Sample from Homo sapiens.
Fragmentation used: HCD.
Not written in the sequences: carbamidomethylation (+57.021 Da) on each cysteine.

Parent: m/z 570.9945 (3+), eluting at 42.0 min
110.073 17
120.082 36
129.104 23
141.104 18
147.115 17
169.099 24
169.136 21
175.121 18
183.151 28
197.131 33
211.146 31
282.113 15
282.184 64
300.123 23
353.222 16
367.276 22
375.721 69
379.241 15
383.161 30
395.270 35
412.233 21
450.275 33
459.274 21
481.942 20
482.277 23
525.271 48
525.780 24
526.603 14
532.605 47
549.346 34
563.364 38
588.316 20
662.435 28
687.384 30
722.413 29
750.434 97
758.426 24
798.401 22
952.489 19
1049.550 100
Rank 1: VPAPLALPSDPQLHQK, probability 0.99
PTMs: none; Formula: C78H127N21O22; Error: +8.9 ppm; Matched intensity: 71%; Source protein: Autoimmune regulator (AIRE, O43918); Residues: 279-294; Order not fixed by the main ion series: V1-P2, P4-A6, S9-D10, P11-L13, H14-Q15
Explained peaks: 1049.55 y9; 750.43 y6; 375.72 y6^2; 282.18 internal APL; 563.36 internal PAPLAL; 395.27 internal PLAL; 549.35 b6; 197.13 b2; 450.28 internal PAPLA; 211.15 internal PL; 722.41 y13^2; 183.15 internal PL-CO; 662.44 b7; 169.10 internal PA; 129.10 y1-H2O; 300.12 internal PSD; 482.28 y13^3 iso1; 169.14 a2; 412.23 y3; 481.94 y13^3; 952.49 y8; 141.10 internal PA-CO; 110.07 immonium H; 147.12 y1; 353.22 internal APLA; 282.11 internal PSD-H2O; 379.24 internal PAPL